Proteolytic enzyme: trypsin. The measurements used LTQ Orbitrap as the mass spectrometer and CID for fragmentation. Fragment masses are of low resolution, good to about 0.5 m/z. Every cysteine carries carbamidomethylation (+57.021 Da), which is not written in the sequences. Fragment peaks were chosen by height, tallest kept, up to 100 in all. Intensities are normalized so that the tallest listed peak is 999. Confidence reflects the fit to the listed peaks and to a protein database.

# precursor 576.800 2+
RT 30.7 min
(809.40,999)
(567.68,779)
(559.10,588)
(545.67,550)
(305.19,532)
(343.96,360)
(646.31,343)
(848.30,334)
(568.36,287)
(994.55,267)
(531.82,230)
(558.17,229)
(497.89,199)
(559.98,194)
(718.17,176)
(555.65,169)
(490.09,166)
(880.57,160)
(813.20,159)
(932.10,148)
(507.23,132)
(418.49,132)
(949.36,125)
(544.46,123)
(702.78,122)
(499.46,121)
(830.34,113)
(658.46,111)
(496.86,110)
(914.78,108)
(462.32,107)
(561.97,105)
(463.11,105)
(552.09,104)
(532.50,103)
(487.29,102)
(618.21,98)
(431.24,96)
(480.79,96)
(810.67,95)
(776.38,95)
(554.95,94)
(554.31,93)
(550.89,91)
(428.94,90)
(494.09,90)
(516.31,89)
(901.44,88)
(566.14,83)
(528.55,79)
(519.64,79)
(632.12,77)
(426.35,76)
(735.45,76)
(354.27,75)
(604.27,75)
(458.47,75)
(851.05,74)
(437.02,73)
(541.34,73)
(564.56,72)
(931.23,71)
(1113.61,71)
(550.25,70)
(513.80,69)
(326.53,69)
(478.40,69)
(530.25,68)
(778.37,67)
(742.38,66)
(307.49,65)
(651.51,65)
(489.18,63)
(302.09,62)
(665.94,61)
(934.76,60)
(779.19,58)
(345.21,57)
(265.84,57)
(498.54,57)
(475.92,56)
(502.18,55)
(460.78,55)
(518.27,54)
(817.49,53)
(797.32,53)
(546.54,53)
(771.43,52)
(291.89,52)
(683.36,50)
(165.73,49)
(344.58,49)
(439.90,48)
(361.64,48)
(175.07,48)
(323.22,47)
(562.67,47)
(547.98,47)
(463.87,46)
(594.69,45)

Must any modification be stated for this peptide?
Negative.

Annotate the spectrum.
305.19 y3 +TGK, 418.49 y4 +L, 646.31 y6 +DI, 809.40 y7 +Y, 880.57 y8 +A, 994.55 y9 +N, 497.89 y9++, 343.96 b4, 507.23 b5 +Y, 735.45 b7 +DI, 848.30 b8 +L, 949.36 b9 +T, 489.18 b5-H2O, 604.27 b6-H2O, 830.34 b8-H2O, 567.68 p-H2O++

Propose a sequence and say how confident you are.
1. GTNAYDILTGK (0.99)

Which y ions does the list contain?
y3, y4, y6, y7, y8 and y9.

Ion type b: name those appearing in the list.
b4, b5, b7, b8 and b9.

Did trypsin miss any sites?
No, none.